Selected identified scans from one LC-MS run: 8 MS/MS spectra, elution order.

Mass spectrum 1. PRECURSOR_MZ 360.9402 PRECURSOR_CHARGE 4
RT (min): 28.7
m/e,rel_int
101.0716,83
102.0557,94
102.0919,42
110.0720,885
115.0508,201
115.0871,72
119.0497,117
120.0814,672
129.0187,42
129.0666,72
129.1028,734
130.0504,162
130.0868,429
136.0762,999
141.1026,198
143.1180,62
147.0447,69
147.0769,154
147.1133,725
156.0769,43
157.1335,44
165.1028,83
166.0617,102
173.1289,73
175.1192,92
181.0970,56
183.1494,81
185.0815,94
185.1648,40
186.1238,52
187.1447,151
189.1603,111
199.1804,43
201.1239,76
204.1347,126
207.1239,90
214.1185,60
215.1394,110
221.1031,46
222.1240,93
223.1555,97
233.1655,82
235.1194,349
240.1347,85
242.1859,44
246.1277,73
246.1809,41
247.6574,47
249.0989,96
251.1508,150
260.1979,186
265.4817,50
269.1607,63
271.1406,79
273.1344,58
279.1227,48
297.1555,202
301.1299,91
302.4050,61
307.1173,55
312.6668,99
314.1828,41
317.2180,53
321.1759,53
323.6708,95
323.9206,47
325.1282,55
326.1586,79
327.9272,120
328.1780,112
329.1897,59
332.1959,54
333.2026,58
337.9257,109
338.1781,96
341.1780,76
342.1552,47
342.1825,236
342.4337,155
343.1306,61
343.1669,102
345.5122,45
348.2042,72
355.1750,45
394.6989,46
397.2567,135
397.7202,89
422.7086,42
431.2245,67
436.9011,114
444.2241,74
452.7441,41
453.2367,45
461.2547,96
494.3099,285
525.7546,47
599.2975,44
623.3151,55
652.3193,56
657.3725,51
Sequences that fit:
- EK[GG]FQHYPHIK - 0.99
Fragment ions: 101.0716 is Imm-Q | 102.0557 is a1 | 110.0720 is Imm-H | 120.0814 is Imm-F | 129.1028 is y1-H2O | 130.0868 is y1-NH3 | 136.0762 is Imm-Y | 147.1133 is y1 | 242.1859 is y2-H2O | 247.6574 is y4(2+) | 260.1979 is y2 | 265.4817 is y6(3+) | 329.1897 is y5(2+) | 348.2042 is PHI internal | 397.2567 is y3 | 397.7202 is y6(2+) | 453.2367 is y7-NH3(2+) | 494.3099 is y4 | 657.3725 is y5

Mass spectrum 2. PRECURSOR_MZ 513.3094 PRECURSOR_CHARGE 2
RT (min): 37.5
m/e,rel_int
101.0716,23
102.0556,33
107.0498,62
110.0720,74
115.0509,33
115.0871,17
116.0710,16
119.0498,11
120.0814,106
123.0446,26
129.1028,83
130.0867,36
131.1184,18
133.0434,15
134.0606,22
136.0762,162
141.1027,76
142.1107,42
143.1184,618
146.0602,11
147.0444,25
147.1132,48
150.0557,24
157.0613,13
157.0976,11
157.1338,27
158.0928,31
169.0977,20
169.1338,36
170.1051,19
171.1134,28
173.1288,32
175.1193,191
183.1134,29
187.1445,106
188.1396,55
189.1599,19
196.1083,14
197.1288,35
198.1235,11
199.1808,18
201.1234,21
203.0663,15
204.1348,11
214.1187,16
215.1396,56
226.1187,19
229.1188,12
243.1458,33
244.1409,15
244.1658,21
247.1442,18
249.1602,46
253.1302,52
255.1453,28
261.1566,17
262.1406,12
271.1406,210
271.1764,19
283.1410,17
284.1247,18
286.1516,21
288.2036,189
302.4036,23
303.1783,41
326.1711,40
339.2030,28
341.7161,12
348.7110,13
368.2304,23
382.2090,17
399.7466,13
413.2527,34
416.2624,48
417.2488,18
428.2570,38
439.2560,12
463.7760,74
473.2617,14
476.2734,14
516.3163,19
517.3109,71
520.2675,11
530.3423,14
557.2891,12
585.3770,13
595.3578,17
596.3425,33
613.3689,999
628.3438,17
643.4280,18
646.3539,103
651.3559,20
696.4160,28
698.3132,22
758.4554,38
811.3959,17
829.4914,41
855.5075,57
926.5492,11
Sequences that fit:
- VPADLLK[GG]R - 0.85
- VPADLK[GG]LR - 0.05
Two adjacent residues could be the other way round.
Fragment ions for the leading candidate: 158.0928 is y1-NH3 | 169.1338 is a2 | 175.1193 is y1 | 197.1288 is b2 | 463.7760 is y7(2+) | 530.3423 is y3 | 643.4280 is y4 | 758.4554 is y5 | 829.4914 is y6 | 926.5492 is y7

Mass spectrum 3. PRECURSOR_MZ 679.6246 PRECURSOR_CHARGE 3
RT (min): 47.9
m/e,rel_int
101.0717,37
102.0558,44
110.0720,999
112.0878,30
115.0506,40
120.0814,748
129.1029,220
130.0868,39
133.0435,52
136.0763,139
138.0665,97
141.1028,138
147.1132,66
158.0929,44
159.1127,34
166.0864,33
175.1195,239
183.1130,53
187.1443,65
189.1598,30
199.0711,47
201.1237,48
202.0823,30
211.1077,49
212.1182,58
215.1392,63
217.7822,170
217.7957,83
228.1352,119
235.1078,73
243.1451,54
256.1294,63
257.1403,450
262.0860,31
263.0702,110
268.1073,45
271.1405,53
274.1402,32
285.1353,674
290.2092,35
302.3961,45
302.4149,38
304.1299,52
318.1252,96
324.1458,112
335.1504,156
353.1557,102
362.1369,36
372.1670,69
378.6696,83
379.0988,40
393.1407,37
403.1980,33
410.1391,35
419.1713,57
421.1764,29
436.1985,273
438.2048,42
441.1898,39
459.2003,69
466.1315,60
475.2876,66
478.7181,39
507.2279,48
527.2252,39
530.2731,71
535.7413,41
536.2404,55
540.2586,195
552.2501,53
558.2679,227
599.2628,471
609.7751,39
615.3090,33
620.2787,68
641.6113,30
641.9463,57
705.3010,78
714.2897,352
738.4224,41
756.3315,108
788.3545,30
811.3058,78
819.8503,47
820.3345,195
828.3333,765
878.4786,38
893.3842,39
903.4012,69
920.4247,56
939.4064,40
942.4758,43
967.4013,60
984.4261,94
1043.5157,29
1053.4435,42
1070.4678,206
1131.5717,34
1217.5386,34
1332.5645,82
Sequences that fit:
- HFSSVM[Oxidation]DFK[GG]NDYTC[Carbamidomethyl]R - 0.99
Fragment ions: 110.0720 is Imm-H | 112.0878 is Imm-R-NH3 | 120.0814 is Imm-F | 133.0435 is Imm-C(cam) | 136.0763 is Imm-Y | 158.0929 is y1-NH3 | 175.1195 is y1 | 235.1078 is FS internal | 256.1294 is SSV-H2O internal | 257.1403 is a2 | 262.0860 is TC[Carbamidomethyl] internal | 263.0702 is M[Oxidation]D internal | 274.1402 is SSV internal | 285.1353 is b2 | 318.1252 is y2-NH3 | 335.1504 is y2 | 353.1557 is b6(2+) | 362.1369 is VM[Oxidation]D internal | 372.1670 is b3 | 393.1407 is NDY internal | 410.1391 is M[Oxidation]DF internal | 419.1713 is y3-NH3 | 421.1764 is SSVM[Oxidation] internal | 436.1985 is y3 | 441.1898 is b4-H2O | 459.2003 is b4 | 527.2252 is y7-NH3(2+) | 530.2731 is a5 | 535.7413 is y7(2+) | 540.2586 is b5-H2O | 558.2679 is b5 | 599.2628 is y4 | 705.3010 is b6 | 714.2897 is y5 | 756.3315 is b7-CH4SO | 811.3058 is y6-NH3 | 820.3345 is b7 | 828.3333 is y6 | 903.4012 is b8-CH4SO | 939.4064 is a8 | 967.4013 is b8 | 1053.4435 is y7-NH3 | 1070.4678 is y7 | 1217.5386 is y8 | 1332.5645 is y9

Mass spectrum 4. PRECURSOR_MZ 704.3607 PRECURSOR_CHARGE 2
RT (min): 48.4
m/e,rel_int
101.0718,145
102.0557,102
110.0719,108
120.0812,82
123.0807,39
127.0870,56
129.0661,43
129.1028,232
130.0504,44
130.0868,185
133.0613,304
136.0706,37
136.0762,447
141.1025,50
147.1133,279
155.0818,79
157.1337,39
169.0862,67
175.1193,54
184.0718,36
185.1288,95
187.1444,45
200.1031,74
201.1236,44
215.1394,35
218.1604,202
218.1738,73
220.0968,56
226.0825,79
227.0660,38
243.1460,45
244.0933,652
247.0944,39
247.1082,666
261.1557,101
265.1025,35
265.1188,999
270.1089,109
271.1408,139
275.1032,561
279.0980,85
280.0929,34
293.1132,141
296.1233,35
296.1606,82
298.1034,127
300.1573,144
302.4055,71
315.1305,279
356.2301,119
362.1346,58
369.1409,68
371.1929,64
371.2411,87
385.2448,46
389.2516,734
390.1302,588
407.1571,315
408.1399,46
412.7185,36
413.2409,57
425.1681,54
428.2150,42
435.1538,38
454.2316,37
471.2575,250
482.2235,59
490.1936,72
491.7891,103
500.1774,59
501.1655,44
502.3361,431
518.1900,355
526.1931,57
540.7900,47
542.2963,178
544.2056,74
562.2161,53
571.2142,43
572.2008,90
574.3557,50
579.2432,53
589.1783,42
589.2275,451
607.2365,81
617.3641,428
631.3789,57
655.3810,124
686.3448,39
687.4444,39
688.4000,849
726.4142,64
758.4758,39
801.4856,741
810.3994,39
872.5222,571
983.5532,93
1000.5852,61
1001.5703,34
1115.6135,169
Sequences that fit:
- EYDQALADLK[GG]K - 0.99
Fragment ions: 101.0718 is Imm-Q | 102.0557 is a1 | 129.1028 is y1-H2O | 130.0868 is y1-NH3 | 136.0762 is Imm-Y | 147.1133 is y1 | 157.1337 is AL-CO internal | 185.1288 is AL internal | 200.1031 is QA internal | 244.0933 is DQ internal | 265.1188 is a2 | 275.1032 is b2-H2O | 279.0980 is YD internal | 293.1132 is b2 | 300.1573 is LAD internal | 315.1305 is DQA internal | 356.2301 is LK[GG] internal | 371.1929 is ALAD internal | 371.2411 is y2-H2O | 389.2516 is y2 | 390.1302 is b3-H2O | 407.1571 is YDQ internal | 408.1399 is b3 | 413.2409 is LADL internal | 428.2150 is DQAL internal | 471.2575 is DLK[GG] internal | 491.7891 is y8-H2O(2+) | 502.3361 is y3 | 518.1900 is b4-H2O | 542.2963 is ADLK[GG] internal | 579.2432 is a5 | 589.2275 is b5-H2O | 607.2365 is b5 | 617.3641 is y4 | 688.4000 is y5 | 801.4856 is y6 | 872.5222 is y7 | 983.5532 is y8-NH3 | 1000.5852 is y8 | 1115.6135 is y9

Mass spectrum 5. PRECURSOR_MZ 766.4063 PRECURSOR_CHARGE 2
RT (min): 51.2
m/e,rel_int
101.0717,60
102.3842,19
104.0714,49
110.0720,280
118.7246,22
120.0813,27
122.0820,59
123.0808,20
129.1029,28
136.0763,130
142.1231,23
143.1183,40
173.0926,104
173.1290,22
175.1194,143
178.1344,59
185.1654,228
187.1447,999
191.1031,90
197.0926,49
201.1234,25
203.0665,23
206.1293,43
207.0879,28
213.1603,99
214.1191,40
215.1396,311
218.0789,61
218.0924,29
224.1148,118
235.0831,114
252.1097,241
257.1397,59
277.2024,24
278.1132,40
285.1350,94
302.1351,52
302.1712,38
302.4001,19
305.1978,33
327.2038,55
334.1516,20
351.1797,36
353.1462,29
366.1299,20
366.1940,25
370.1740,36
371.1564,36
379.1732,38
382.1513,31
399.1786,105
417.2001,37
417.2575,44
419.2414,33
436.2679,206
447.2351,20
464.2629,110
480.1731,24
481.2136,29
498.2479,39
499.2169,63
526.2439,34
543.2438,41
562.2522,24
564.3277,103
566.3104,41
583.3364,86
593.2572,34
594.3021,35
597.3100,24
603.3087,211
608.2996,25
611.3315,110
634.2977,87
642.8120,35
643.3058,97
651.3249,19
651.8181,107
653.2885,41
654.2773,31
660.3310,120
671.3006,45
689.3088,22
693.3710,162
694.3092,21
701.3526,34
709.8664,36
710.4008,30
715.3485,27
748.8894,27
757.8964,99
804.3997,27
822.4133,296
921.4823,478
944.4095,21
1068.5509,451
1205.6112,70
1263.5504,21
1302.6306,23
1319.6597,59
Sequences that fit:
- LVNHFVEEFK[GG]R - 0.99
Fragment ions: 110.0720 is Imm-H | 120.0813 is Imm-F | 175.1194 is y1 | 185.1654 is a2 | 213.1603 is b2 | 214.1191 is VN internal | 224.1148 is NH-CO internal | 252.1097 is NH internal | 257.1397 is HF-CO internal | 285.1350 is HF internal | 327.2038 is b3 | 351.1797 is VNH internal | 399.1786 is NHF internal | 417.2575 is y2 | 436.2679 is a4 | 447.2351 is b4-NH3 | 464.2629 is b4 | 498.2479 is VNHF internal | 564.3277 is y3 | 583.3364 is a5 | 594.3021 is b5-NH3 | 603.3087 is y8(2+) | 611.3315 is b5 | 651.3249 is y9-H2O(2+) | 651.8181 is y9-NH3(2+) | 660.3310 is y9(2+) | 693.3710 is y4 | 701.3526 is y10-NH3(2+) | 709.8664 is y10(2+) | 710.4008 is b6 | 757.8964 is prec-NH3(2+) | 804.3997 is y5-H2O | 822.4133 is y5 | 921.4823 is y6 | 1068.5509 is y7 | 1205.6112 is y8 | 1302.6306 is y9-NH3 | 1319.6597 is y9

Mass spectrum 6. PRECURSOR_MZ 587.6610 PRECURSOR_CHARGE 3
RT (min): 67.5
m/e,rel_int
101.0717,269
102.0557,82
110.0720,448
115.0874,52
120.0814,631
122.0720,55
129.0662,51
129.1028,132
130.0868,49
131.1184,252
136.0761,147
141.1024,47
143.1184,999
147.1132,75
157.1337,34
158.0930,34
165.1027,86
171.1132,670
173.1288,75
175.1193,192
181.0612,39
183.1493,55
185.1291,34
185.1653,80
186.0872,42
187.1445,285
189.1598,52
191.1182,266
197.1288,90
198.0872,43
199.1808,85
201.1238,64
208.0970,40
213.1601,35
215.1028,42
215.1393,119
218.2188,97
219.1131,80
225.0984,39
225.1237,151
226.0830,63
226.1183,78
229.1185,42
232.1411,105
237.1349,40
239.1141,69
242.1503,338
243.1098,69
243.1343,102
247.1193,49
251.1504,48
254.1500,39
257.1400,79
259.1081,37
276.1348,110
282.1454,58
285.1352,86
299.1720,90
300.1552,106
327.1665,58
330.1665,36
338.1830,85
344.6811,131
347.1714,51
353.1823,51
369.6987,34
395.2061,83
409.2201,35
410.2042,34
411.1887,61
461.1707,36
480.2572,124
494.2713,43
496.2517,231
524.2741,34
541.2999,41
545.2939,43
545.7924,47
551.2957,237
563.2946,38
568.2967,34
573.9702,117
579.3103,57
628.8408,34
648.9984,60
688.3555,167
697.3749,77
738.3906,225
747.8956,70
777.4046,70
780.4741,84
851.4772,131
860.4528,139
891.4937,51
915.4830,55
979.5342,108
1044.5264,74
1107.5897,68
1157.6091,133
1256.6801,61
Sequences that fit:
- IQGLELQQIK[GG]TYGR - 0.99
Fragment ions: 101.0717 is Imm-Q | 102.0557 is Imm-E | 136.0761 is Imm-Y | 158.0930 is y1-NH3 | 175.1193 is y1 | 225.1237 is b2-NH3 | 232.1411 is y2 | 242.1503 is b2 | 282.1454 is b3-NH3 | 299.1720 is b3 | 369.6987 is y5(2+) | 395.2061 is y3 | 496.2517 is y4 | 524.2741 is b5-NH3 | 541.2999 is b5 | 545.2939 is y8-H2O(2+) | 545.7924 is y8-NH3(2+) | 738.3906 is y5 | 851.4772 is y6 | 979.5342 is y7 | 1107.5897 is y8
Likely co-fragmented peptide: AVAFQNPQTHVIENLHAAAYR [z=4] - 171.1132 is b2 | 338.1830 is y2 | 409.2201 is y3 | 480.2572 is y4 | 551.2957 is y5 | 688.3555 is y6 | 915.4830 is y8 | 1044.5264 is y9 | 1157.6091 is y10 | 1256.6801 is y11

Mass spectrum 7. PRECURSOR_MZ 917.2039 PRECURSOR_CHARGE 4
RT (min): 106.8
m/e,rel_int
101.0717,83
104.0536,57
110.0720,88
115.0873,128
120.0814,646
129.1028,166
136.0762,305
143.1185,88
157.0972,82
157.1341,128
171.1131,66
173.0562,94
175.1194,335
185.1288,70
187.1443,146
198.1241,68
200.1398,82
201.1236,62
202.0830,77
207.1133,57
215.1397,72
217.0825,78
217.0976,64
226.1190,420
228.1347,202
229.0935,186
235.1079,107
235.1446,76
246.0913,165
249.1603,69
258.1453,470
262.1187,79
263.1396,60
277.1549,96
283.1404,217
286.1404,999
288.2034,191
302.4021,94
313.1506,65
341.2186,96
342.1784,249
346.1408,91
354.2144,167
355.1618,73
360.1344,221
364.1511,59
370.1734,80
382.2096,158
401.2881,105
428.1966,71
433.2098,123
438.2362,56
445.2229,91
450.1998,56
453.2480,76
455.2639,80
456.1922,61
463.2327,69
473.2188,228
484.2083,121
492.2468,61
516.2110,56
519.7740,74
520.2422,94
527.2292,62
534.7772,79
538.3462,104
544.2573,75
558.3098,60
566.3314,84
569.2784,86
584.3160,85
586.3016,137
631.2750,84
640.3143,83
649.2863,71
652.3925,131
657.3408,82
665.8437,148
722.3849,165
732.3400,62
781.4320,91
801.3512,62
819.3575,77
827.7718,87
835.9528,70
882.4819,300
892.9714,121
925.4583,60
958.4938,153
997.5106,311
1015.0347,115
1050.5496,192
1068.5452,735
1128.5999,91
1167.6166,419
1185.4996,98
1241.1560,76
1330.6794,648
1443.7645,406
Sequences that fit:
- DGIFSESTFNSPQGVAIMNNIIYVADTENHLIR - 0.99
Fragment ions: 101.0717 is Imm-Q | 104.0536 is Imm-M | 110.0720 is Imm-H | 120.0814 is Imm-F | 129.1028 is GV-CO internal | 136.0762 is Imm-Y | 143.1185 is GI-CO internal | 157.0972 is GV internal | 157.1341 is AI-CO internal | 171.1131 is GI internal | 173.0562 is b2 | 175.1194 is y1 | 185.1288 is AI internal | 198.1241 is PQ-CO internal | 200.1398 is NI-CO internal | 202.0830 is NS internal | 207.1133 is FS-CO internal | 217.0825 is SE internal | 217.0976 is FS-H2O internal | 226.1190 is PQ internal | 228.1347 is NI internal | 229.0935 is NN internal | 235.1079 is FS internal | 235.1446 is YV-CO internal | 246.0913 is MN internal | 249.1603 is IY-CO internal | 258.1453 is a3 | 262.1187 is FN internal | 263.1396 is YV internal | 277.1549 is IY internal | 283.1404 is PQG internal | 286.1404 is b3 | 288.2034 is y2 | 313.1506 is SPQ internal | 341.2186 is NII internal | 342.1784 is NNI internal | 346.1408 is FSE-H2O internal | 360.1344 is MNN internal | 364.1511 is FSE internal | 370.1734 is SPQG internal | 382.2096 is PQGV internal | 401.2881 is y3 | 433.2098 is b4 | 450.1998 is STFN internal | 453.2480 is PQGVA internal | 455.2639 is NNII internal | 473.2188 is IMNN internal | 492.2468 is a5 | 520.2422 is b5 | 534.7772 is y9(2+) | 538.3462 is y4 | 566.3314 is PQGVAI internal | 584.3160 is y10(2+) | 631.2750 is b6-H2O | 649.2863 is b6 | 652.3925 is y5 | 665.8437 is y11(2+) | 722.3849 is y12(2+) | 781.4320 is y6 | 819.3575 is b8-H2O | 827.7718 is y22(3+) | 835.9528 is y14(2+) | 882.4819 is y7 | 892.9714 is y15(2+) | 958.4938 is y16(2+) | 997.5106 is y8 | 1015.0347 is y17(2+) | 1050.5496 is y18(2+) | 1068.5452 is y9 | 1128.5999 is y20(2+) | 1167.6166 is y10 | 1185.4996 is b11 | 1241.1560 is y22(2+) | 1330.6794 is y11 | 1443.7645 is y12

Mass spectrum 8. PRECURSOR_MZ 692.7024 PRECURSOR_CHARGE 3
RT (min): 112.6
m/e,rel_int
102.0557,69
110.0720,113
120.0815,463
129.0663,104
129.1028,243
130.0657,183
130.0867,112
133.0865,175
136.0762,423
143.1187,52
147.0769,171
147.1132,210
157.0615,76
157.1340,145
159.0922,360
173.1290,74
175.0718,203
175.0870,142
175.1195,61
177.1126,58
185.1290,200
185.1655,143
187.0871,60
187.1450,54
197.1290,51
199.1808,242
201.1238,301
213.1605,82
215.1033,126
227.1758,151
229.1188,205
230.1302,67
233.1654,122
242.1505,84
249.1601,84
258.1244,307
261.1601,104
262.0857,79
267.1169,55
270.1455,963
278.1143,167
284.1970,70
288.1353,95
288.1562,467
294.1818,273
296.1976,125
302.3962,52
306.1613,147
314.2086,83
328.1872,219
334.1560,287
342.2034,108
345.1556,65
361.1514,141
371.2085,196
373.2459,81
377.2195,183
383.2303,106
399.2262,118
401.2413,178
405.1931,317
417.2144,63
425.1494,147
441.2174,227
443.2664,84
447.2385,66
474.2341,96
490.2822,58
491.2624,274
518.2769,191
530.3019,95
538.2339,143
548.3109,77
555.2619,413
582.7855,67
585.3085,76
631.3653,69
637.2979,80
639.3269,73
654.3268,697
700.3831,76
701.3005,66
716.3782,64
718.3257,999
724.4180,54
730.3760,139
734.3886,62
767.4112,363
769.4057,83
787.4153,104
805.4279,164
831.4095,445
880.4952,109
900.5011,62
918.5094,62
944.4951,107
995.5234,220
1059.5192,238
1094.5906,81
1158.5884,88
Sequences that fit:
- SSLLFWALVDLIYNM[Oxidation]FK - 0.99
Fragment ions: 120.0815 is Imm-F | 129.1028 is y1-H2O | 130.0867 is y1-NH3 | 136.0762 is Imm-Y | 147.0769 is a2 | 147.1132 is y1 | 157.0615 is b2-H2O | 157.1340 is AL-CO internal | 159.0922 is Imm-W | 173.1290 is SL-CO internal | 175.0718 is b2 | 185.1290 is AL internal | 185.1655 is LV-CO internal | 199.1808 is LL-CO internal | 201.1238 is SL internal | 213.1605 is LV internal | 215.1033 is VD internal | 227.1758 is LL internal | 229.1188 is DL internal | 230.1302 is WA-CO internal | 233.1654 is LF-CO internal | 258.1244 is WA internal | 261.1601 is LF internal | 262.0857 is NM[Oxidation] internal | 270.1455 is b3-H2O | 278.1143 is YN internal | 284.1970 is ALV internal | 288.1562 is b3 | 294.1818 is y2 | 296.1976 is SLL-H2O internal | 306.1613 is FW-CO internal | 314.2086 is SLL internal | 328.1872 is LVD internal | 334.1560 is FW internal | 342.2034 is DLI internal | 371.2085 is WAL internal | 373.2459 is a4 | 377.2195 is y3-CH4SO | 383.2303 is b4-H2O | 399.2262 is ALVD internal | 401.2413 is b4 | 405.1931 is FWA internal | 425.1494 is YNM[Oxidation] internal | 441.2174 is y3 | 447.2385 is LFW internal | 491.2624 is y4-CH4SO | 518.2769 is LFWA internal | 530.3019 is b5-H2O | 538.2339 is y4-NH3 | 548.3109 is b5 | 555.2619 is y4 | 654.3268 is y5-CH4SO | 701.3005 is y5-NH3 | 716.3782 is b6-H2O | 718.3257 is y5 | 734.3886 is b6 | 767.4112 is y6-CH4SO | 787.4153 is b7-H2O | 805.4279 is b7 | 831.4095 is y6 | 880.4952 is y7-CH4SO | 900.5011 is b8-H2O | 918.5094 is b8 | 944.4951 is y7 | 995.5234 is y8-CH4SO | 1059.5192 is y8 | 1094.5906 is y9-CH4SO | 1158.5884 is y9

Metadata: Species sampled: Homo sapiens. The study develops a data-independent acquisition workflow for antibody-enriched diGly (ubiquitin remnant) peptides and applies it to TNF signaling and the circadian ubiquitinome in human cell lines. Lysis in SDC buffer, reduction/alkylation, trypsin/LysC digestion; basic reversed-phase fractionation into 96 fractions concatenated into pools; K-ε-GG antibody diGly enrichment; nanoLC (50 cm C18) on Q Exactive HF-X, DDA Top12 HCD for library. Sample conditions: strain: U2OS; material: cells; treatment: MG132 (proteasome inhibitor); dose: 10 µM; time: 4 h; medium: DMEM with 10% fetal bovine serum; extract: diGly (K-ε-GG) antibody enrichment; fraction: pool P2. The proteins had been digested by trypsin. Fragmentation by HCD.